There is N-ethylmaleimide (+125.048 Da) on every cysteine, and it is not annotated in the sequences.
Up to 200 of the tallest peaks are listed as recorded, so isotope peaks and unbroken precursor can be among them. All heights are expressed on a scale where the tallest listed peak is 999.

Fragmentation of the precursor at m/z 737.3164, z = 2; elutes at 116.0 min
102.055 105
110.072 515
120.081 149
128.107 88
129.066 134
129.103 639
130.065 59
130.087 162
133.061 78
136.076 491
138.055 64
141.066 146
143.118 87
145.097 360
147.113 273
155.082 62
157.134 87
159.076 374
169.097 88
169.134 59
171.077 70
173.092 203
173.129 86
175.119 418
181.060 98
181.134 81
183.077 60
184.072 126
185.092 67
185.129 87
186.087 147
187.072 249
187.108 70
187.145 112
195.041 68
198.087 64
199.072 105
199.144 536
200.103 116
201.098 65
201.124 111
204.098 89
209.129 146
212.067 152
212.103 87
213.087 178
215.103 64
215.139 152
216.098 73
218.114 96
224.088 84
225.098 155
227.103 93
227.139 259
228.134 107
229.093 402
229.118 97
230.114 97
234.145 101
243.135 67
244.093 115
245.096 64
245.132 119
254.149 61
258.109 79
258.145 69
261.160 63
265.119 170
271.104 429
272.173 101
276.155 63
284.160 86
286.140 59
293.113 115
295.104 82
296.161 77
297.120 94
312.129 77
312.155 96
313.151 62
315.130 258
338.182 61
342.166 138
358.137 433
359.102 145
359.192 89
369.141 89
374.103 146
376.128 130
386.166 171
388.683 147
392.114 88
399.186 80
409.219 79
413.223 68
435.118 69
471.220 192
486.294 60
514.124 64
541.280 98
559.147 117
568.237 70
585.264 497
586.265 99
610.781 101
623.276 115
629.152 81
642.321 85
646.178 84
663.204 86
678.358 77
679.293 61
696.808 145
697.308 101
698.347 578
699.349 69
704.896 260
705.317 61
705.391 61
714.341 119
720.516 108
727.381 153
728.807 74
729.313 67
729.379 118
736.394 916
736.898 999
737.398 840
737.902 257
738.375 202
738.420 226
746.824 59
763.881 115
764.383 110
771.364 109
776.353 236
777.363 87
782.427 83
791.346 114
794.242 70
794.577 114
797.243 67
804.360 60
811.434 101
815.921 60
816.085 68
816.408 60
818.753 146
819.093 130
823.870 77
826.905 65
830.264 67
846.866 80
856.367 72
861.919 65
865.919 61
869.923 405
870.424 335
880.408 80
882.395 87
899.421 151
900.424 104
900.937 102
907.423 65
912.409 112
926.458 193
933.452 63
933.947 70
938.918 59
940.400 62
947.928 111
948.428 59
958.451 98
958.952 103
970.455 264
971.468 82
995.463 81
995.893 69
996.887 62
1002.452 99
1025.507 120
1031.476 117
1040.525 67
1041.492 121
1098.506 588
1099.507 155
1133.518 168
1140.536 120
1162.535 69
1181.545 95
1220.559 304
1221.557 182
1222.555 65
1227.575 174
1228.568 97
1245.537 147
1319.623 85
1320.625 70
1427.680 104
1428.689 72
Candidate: NNM(+15.99)GDDILNLSHD
Probability correct: 0.99
Formula: C58H92N18O25S
Matched intensity: 20%
Bonds covered: 10 of 12
Ions assigned: 110.072 is immonium H, 201.098 is a2, 212.067 is b2-NH3, 229.093 is b2, 271.104 is y2, 312.129 is b3-CH4SO, 338.182 is int. LSH, 358.137 is y3, 359.102 is b3-NH3, 376.128 is b3, 435.118 is int. M(+15.99)GDD, 471.220 is y4, 568.237 is y5-NH3, 585.264 is y5, 586.265 is y5 isotope, 623.276 is y11++, 646.178 is b6-NH3, 663.204 is b6, 698.347 is y6, 699.349 is y6 isotope, 705.317 is precursor-CH4SO++, 728.807 is precursor-NH3++, 729.313 is precursor-NH3++ isotope, 811.434 is y7, 926.458 is y8, 1041.492 is y9, 1098.506 is y10, 1099.507 is y10 isotope, 1181.545 is y11-CH4SO, 1245.537 is y11

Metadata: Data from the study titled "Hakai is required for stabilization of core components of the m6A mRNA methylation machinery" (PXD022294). Organism of origin: Drosophila melanogaster. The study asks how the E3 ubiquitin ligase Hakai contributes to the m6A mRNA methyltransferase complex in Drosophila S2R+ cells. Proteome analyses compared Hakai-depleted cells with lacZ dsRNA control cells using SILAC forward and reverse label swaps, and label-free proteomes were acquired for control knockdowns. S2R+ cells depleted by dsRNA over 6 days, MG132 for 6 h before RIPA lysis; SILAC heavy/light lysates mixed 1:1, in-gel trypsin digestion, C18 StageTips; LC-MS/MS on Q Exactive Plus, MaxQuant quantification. Digestion enzyme: trypsin. Instrument and fragmentation method: Q Exactive Plus, HCD.